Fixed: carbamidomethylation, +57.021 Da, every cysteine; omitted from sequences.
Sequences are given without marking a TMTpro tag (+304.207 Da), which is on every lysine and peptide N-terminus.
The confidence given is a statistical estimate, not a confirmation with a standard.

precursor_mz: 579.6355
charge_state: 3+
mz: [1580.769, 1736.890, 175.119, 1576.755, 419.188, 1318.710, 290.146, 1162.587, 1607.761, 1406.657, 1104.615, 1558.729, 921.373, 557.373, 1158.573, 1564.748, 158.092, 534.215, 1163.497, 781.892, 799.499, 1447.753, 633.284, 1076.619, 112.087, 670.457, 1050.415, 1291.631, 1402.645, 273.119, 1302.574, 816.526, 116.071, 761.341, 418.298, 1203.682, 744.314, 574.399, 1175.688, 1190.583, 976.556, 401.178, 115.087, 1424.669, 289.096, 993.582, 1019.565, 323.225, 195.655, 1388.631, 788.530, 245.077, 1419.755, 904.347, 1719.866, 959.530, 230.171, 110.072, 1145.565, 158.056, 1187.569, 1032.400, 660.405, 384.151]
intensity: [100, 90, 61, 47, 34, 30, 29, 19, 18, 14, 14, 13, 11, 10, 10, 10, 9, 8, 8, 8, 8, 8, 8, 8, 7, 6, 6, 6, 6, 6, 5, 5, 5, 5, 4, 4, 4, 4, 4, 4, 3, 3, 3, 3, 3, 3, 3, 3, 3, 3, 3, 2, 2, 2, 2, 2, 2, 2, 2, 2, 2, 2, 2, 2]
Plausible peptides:
  IRLECQVDEDR - very strong
Elemental formula: C65[13C]7H122N20[15N]2O25S
Calculated monoisotopic mass: 1735.8848 Da
Error: -0.1 ppm
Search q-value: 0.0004
Protein's organism: Python bivittatus
Fragment annotation:
* 112.087 = immonium R-NH3
* 158.092 = y1-NH3
* 175.119 = y1
* 245.077 = int. DE
* 273.119 = y2-NH3
* 289.096 = int. CQ
* 290.146 = y2
* 401.178 = y3-H2O
* 418.298 = b1
* 419.188 = y3
* 534.215 = y4
* 557.373 = b2-NH3
* 574.399 = b2
* 633.284 = y5
* 670.457 = b3-NH3
* 744.314 = y6-NH3
* 761.341 = y6
* 781.892 = b10 2+
* 788.530 = a4
* 799.499 = b4-NH3
* 816.526 = b4
* 904.347 = y7-NH3
* 921.373 = y7
* 959.530 = b5-NH3
* 976.556 = b5
* 1032.400 = y8-H2O
* 1050.415 = y8
* 1076.619 = a6
* 1104.615 = b6
* 1163.497 = y9
* 1175.688 = a7
* 1203.682 = b7
* 1302.574 = y10-NH3
* 1318.710 = b8
* 1419.755 = a9
* 1447.753 = b9
* 1736.890 = precursor

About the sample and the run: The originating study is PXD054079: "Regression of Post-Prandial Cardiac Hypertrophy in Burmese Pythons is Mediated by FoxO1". Derived from Python bivittatus. Sample details: material: heart ventricle tissue; mixed: pooled feeding timepoints (TMT multiplex). Proteolysis: trypsin. Spectra were acquired on Q Exactive HF-X. The peak lists were processed by MaxQuant, which moves fragments of known charge to their 1+ m/z.